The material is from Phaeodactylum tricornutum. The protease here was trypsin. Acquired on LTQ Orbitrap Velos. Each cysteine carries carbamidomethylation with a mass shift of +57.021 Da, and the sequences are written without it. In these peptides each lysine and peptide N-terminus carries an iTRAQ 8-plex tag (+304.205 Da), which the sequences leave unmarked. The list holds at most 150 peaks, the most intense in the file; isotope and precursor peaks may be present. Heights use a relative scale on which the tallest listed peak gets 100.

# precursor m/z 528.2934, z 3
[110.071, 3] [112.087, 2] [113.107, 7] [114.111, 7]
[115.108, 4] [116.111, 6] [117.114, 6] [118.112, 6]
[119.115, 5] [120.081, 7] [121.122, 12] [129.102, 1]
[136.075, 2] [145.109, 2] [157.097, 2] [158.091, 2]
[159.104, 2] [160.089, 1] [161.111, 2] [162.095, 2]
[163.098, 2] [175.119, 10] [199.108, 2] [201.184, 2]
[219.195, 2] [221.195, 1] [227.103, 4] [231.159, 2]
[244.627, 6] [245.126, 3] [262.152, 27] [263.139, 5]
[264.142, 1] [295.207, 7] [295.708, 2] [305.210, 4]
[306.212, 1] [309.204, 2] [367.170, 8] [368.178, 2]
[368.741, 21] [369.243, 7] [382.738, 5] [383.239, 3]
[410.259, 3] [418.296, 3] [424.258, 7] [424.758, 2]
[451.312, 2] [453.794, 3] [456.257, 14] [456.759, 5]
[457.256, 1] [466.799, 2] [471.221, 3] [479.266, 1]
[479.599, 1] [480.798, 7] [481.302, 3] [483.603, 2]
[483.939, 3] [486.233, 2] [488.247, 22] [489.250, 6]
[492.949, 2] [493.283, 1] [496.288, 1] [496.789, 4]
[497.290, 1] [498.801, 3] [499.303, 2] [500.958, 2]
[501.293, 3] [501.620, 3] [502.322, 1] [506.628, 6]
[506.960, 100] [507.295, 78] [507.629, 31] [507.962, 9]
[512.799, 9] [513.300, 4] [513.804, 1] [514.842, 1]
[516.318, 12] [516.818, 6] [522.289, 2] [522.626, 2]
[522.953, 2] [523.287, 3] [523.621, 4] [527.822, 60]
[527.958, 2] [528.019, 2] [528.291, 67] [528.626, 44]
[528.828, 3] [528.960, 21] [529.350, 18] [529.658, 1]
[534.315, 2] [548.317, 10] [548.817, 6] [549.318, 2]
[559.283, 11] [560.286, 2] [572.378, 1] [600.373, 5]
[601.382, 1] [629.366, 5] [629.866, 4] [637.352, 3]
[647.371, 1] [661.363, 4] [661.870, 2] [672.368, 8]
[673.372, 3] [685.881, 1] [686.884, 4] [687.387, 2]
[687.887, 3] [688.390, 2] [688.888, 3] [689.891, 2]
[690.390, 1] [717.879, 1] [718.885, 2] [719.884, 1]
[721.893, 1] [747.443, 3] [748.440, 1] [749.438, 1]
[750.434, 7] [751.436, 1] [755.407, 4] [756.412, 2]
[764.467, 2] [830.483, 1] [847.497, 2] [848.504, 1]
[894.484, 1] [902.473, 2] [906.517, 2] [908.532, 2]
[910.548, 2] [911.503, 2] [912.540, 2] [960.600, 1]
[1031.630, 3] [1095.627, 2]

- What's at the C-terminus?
  Arginine, written R.

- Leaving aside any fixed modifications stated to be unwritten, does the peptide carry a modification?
  Yes, the following: oxidation on M5.

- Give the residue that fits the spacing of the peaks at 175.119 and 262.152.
  Subtraction gives 87.033, which matches the residue mass of serine (S) (87.032).

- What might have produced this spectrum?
  RGVFM(+15.99)LAPESR
Est. probability: 0.99
Lower-ranked matches: nothing close

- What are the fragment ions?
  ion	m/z
imm(R-NH3)	112.087
reporter	113.107
reporter	114.111
reporter	115.108
reporter	116.111
reporter	117.114
reporter	118.112
reporter	119.115
reporter	121.122
y1-NH3	158.091
y1	175.119
b1 2+	231.159
y4 2+	244.627
y4 2+ isotope	245.126
y2	262.152
intact tag	305.210
intact tag isotope	306.212
b3 2+	309.204
b4 2+	382.738
b4 2+ isotope	383.239
b5 2+	456.257
b5 2+ isotope	456.759
y4-NH3	471.221
y4	488.247
y4 isotope	489.250
p-CH4SO 3+	506.960
p-CH4SO 3+ isotope	507.295
p-CH4SO 3+ 2nd isotope	507.629
p-CH4SO 3+ 3rd isotope	507.962
b6 2+	512.799
b6 2+ isotope	513.300
b6 2+ 2nd isotope	513.804
p-H2O 3+	522.289
p-H2O 3+ isotope	522.626
p 3+	528.291
p 3+ isotope	528.626
p 3+ 2nd isotope	528.960
b7 2+	548.317
b7 2+ isotope	548.817
b7 2+ 2nd isotope	549.318
y5	559.283
y5 isotope	560.286
b3-NH3	600.373
b3-NH3 isotope	601.382
b9 2+	661.363
b9 2+ isotope	661.870
y6	672.368
y6 isotope	673.372
b4-NH3	747.443
b4-NH3 isotope	748.440
y7-CH4SO	755.407
y7-CH4SO isotope	756.412
b4	764.467
b5-NH3	894.484
y8-CH4SO	902.473
b5	911.503
b7-CH4SO	1031.630
b7	1095.627

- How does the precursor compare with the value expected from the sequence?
  Referenced to the computed m/z of 528.2941, the error is -1.3 ppm.

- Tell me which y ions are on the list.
  y1, y2, y4, y5 and y6.

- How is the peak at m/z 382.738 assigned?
  The ion b4 2+ gives the peak at m/z 382.738; it corresponds to the first 4 residues (RGVF), charge 2+.